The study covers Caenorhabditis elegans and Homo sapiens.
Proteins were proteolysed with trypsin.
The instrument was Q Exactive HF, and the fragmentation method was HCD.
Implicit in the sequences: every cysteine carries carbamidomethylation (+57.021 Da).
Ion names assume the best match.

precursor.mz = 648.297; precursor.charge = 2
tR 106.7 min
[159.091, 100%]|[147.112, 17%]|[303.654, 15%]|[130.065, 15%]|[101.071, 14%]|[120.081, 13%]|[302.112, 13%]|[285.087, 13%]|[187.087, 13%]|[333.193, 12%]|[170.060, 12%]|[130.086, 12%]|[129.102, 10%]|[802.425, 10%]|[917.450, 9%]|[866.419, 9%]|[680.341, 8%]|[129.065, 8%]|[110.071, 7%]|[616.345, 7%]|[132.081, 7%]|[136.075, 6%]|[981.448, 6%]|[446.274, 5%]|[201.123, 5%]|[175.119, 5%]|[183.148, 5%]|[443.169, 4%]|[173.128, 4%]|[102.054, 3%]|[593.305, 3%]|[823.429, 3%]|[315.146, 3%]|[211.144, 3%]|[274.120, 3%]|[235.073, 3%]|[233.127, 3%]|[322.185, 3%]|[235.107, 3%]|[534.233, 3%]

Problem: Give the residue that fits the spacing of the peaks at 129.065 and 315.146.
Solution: Observed difference: 186.081. Matching residue: tryptophan (W). Residue mass: 186.079.

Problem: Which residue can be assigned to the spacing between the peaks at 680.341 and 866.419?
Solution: The interval measures 186.078 and matches tryptophan (W), residue mass 186.079.

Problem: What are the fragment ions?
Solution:
a2	101.071
b2	129.065
y1-H2O	129.102
y1-NH3	130.086
y1	147.112
immonium W	159.091
internal-SM[Oxidation]	235.073
internal-WS	274.120
internal-WD	302.112
b3	315.146
y2	333.193
y3	446.274
internal-WSM[Oxidation]L	534.233
y4	593.305
y5-CH4SO	616.345
y5	680.341
y6-CH4SO	802.425
y6	866.419
y7-CH4SO	917.450
y7	981.448

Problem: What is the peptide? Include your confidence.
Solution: GAWDWSM[Oxidation]LWK
Assignment confidence: very high

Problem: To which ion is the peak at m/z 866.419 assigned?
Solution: That's y6 at m/z 866.419, in other words the last 6 residues (WSMLWK), charge 1+.

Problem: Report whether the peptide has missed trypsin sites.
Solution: No, none.

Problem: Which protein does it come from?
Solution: N-acetylgalactosaminyltransferase 7 (GALNT7, Q86SF2, Homo sapiens), residues 354 to 363.

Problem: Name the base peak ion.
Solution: The m/z 159.091 peak is immonium W, meaning the immonium ion of tryptophan.